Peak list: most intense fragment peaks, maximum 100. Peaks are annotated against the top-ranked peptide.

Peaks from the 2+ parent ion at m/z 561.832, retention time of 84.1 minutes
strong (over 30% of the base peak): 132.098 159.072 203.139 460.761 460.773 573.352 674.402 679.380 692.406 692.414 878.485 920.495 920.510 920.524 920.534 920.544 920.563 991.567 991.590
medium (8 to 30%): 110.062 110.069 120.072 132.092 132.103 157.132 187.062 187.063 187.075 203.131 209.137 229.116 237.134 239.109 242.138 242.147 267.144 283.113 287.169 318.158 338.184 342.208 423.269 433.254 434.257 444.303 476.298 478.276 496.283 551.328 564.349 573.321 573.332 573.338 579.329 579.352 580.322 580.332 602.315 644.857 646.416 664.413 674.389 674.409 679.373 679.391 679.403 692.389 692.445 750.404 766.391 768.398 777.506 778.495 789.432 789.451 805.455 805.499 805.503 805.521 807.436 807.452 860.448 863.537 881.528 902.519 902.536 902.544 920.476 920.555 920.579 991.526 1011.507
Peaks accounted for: 132.103 (y1) | 203.139 (y2) | 242.147 (b2) | 478.276 (b4) | 579.329 (b5) | 692.406 (b6) | 805.499 (b7) | 920.524 (b8) | 460.761 (b8(2+)) | 991.567 (b9) | 496.283 (b9(2+)) | 674.402 (b6-H2O) | 902.519 (b8-H2O) | 551.328 (a5) | 664.413 (a6) | 338.184 (VHT internal) | 110.069 (imm H)
Call: IQVHTLLDAL
P(correct): 0.99
Alternative assignments: none close
PTMs: none
Chemical formula: C51H87N13O15
Matched intensity: 23%
Cleavages seen: 7 of 9
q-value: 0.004
Neutral mass: 1121.649 Da

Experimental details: Sample origin: Chlamydomonas reinhardtii. The peptides result from digestion with trypsin. Instrument of acquisition: TripleTOF 5600.